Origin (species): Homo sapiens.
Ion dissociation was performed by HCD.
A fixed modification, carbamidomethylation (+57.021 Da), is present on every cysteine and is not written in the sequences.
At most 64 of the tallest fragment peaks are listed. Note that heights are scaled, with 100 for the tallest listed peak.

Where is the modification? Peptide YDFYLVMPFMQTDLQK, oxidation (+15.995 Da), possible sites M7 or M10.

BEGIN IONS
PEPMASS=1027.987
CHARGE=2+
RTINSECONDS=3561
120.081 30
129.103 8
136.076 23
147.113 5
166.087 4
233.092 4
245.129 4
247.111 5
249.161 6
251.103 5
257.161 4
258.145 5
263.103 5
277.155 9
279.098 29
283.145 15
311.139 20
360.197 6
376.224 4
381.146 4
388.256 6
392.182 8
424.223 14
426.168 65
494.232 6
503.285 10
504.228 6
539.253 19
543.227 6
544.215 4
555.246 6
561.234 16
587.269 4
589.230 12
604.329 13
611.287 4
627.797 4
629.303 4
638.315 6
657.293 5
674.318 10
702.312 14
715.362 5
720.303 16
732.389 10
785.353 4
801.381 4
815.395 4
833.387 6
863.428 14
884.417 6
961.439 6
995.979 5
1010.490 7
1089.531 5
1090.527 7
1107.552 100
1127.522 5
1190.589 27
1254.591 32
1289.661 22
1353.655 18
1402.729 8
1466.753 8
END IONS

Answer: M7 (YDFYLVM[Oxidation]PFMQTDLQK). Compatible with y7 at 863.428, y8 at 1010.490 and y9 at 1107.552: M7. Not compatible: M10.

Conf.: very high, 99%
Interpreted peaks: Imm-F = 120.081, y1-H2O = 129.103, Imm-Y = 136.076, y1 = 147.113, int. PF = 245.129, int. VM[Oxidation] = 247.111, int. YL-CO = 249.161, a2 = 251.103, y2-H2O = 257.161, y2-NH3 = 258.145, int. DF = 263.103, int. YL = 277.155, b2 = 279.098, int. FY-CO = 283.145, int. FY = 311.139, int. LVM[Oxidation] = 360.197, int. YLV = 376.224, y3 = 388.256, int. FYL = 424.223, b3 = 426.168, y4 = 503.285, int. PFMQ = 504.228, int. DFYL = 539.253, a4 = 561.234, b4 = 589.230, y5 = 604.329, y10++ = 627.797, a5 = 674.318, b5 = 702.312, y6-NH3 = 715.362, int. PFMQTD = 720.303, y6 = 732.389, b6 = 801.381, y13++ = 815.395, y7 = 863.428, b7-CH4SO = 884.417, prec-CH4SO++ = 995.979, y8 = 1010.490, y9-H2O = 1089.531, y9-NH3 = 1090.527, y9 = 1107.552, y10-CH4SO = 1190.589, y10 = 1254.591, y11-CH4SO = 1289.661, y11 = 1353.655, y12 = 1466.753